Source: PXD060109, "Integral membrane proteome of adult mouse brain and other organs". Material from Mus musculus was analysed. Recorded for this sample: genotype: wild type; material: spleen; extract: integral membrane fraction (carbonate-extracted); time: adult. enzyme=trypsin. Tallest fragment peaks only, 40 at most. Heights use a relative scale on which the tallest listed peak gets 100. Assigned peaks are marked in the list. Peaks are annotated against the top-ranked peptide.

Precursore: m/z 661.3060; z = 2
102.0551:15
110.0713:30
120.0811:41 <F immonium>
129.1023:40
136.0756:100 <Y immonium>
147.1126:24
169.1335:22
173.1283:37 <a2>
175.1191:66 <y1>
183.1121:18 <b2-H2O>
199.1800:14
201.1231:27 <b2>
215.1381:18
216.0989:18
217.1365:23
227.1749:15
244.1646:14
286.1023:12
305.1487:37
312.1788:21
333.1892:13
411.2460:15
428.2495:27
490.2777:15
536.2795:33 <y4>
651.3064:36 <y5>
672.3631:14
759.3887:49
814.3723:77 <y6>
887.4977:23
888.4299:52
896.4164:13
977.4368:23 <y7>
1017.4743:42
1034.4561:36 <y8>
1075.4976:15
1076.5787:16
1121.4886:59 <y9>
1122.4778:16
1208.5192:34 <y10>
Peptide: LSSGYYDFS(fo)VR
Conf.: 85%
Lower-ranked matches: something unlisted, probability 15%
Modifications: formylation on S9 | Molecular formula: C60H84N14O20 | Share of listed intensity explained: 49% | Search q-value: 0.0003 | Protein match: Dolichyl-diphosphooligosaccharide--protein glycosyltransferase subunit 2 (Rpn2, Q9DBG6) | Organism: Mus musculus | Measured neutral mass: 1320.597 Da